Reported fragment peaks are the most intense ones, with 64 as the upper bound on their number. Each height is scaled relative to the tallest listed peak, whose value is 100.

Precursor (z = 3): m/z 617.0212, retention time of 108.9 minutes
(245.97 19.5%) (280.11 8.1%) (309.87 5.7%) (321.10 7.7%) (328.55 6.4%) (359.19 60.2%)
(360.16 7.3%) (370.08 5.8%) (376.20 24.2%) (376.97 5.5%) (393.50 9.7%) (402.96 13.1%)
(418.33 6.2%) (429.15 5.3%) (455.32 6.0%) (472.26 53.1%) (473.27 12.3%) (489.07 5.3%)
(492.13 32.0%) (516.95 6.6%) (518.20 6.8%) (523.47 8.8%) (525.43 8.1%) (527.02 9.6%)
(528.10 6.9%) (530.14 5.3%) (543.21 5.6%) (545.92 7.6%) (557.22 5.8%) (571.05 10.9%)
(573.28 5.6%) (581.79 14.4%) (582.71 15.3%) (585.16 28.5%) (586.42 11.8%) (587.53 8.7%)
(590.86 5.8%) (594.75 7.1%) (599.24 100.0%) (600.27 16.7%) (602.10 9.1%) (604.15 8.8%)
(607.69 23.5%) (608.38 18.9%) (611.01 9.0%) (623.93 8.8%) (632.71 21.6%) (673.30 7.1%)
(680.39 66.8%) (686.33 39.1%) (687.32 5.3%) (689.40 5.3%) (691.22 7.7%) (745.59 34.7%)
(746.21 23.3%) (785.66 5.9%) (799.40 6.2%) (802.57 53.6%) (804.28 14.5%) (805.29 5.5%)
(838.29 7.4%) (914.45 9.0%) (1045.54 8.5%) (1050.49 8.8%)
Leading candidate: (+229.16)-AAMTSLMDLTLLLAR
Confidence in the match: 99%
Modifications: a TMT 6/10/11-plex tag on the N-terminus; Chemical formula: C78[13C]4H146N19[15N]O23S2; Calculated mass: 1848.0416 Da; Matched intensity: 52%; Source protein: Tubulin-specific chaperone D (TBCD, Q9BTW9); Location: 874-888; Species: Homo sapiens; Residues whose order the peaks leave open: A1-T4, A14-R15
Explained peaks:
245.97	y2
359.19	y3
360.16	y3 M+1
472.26	y4
473.27	y4 M+1
523.47	y9^2
573.28	b9-18^2
582.71	b9^2
585.16	y5
604.15	b4
611.01	prec-18^3
632.71	b10^2
673.30	b5-18
680.39	b11-18^2
686.33	y6
687.32	y6 M+1
689.40	b11^2
691.22	b5
745.59	b12^2
799.40	y7
802.57	b13^2
804.28	b6
805.29	b6 M+1
914.45	y8
1045.54	y9
1050.49	b8

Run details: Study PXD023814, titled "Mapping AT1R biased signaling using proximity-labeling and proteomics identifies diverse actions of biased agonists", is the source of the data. Origin (species): Homo sapiens. The sample: material: cells (streptavidin-enriched proximity-labeled proteins); genotype: doxycycline-inducible AT1R-APEX overexpression; extract: biotin-streptavidin enrichment; method: TMT multiplexed labeling, Orbitrap. Enzymatic digestion was performed using trypsin. MS2 fragmentation method: CID. Expect fragment mass errors of up to 0.5 m/z.